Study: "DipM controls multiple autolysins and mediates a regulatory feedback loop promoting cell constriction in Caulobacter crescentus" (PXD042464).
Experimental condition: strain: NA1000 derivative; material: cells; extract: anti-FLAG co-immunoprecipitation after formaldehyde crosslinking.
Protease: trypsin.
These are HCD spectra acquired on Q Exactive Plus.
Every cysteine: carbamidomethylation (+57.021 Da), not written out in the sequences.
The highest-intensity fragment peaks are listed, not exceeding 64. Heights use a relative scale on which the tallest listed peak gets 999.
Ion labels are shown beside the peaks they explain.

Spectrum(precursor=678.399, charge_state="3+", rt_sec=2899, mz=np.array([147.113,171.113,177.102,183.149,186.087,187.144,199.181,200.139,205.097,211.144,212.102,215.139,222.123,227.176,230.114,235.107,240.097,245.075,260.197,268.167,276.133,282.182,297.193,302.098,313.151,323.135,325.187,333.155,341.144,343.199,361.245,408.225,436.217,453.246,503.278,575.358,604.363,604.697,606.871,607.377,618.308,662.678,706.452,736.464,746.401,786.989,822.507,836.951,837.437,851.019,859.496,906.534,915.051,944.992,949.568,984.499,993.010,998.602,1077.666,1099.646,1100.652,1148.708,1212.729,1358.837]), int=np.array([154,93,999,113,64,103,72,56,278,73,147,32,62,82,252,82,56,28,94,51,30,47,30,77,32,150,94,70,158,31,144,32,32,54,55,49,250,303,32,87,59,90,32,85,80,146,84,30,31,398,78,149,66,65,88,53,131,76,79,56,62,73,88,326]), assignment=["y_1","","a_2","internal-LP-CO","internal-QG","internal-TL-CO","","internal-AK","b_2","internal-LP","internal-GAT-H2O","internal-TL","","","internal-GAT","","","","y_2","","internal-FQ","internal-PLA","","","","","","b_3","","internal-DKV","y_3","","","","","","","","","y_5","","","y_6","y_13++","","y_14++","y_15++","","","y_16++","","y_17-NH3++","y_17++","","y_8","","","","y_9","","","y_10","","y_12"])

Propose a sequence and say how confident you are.
1) GFQGATLPLAKDKVFVTLK, probability 0.99